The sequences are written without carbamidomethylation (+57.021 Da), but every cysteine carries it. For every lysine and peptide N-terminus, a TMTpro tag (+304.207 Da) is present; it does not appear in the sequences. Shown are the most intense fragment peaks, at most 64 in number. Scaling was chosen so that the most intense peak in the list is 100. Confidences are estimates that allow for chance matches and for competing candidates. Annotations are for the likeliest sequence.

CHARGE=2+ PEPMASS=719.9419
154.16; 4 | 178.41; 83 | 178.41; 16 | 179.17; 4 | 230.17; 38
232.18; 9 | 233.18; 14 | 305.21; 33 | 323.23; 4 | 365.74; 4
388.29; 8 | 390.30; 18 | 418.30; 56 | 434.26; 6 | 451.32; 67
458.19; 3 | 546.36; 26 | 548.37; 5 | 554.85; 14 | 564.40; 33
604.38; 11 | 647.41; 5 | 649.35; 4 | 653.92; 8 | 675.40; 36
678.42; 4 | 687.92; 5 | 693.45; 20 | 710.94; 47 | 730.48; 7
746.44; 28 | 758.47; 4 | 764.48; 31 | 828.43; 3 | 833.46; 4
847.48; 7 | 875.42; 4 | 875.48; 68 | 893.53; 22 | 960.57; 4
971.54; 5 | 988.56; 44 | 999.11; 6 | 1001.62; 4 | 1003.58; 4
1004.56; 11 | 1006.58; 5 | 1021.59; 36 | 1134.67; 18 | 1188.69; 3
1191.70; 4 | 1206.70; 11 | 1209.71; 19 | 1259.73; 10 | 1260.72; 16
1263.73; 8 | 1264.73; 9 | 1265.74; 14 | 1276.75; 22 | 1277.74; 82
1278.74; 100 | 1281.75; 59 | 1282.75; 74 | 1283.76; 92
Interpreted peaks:
451.32 → y1 +K
564.40 → y2 +I
693.45 → y3 +E
764.48 → y4 +A
893.53 → y5 +E
1021.59 → y6 +Q
418.30 → b1 +L
546.36 → b2 +Q
675.40 → b3 +E
746.44 → b4 +A
875.48 → b5 +E
988.56 → b6 +I
1003.58 → y6-H2O
1004.56 → y6-NH3
971.54 → b6-NH3
390.30 → a1
647.41 → a3
847.48 → a5
960.57 → a6
710.94 → precursor-H2O++
458.19 → internal QEAE
305.21 → intact tag
Best hit: LQEAEIK
Certainty: fairly confident, 90%
Runners-up: IQEAELK - doubtful, 5%
I/L variants: identical fragment masses.
Mods: only the fixed ones | Theoretical neutral mass: 1437.8688 Da | Bonds covered: 6 of 6 | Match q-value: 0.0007 | Order not fixed by the main ion series: none

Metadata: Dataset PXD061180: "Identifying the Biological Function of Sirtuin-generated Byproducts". The sample was taken from Homo sapiens. Recorded for this sample: strain: HCT116; material: cell lysate; extract: soluble fraction after 48-58 °C heat gradient; multiplexed treatments: water control, O-acetyl-ADP-ribose, ADP-ribose, nicotinamide, NAD, AMP (1 mM each). Digestion protease: trypsin. Recorded with HCD fragmentation (instrument: Orbitrap Fusion Lumos).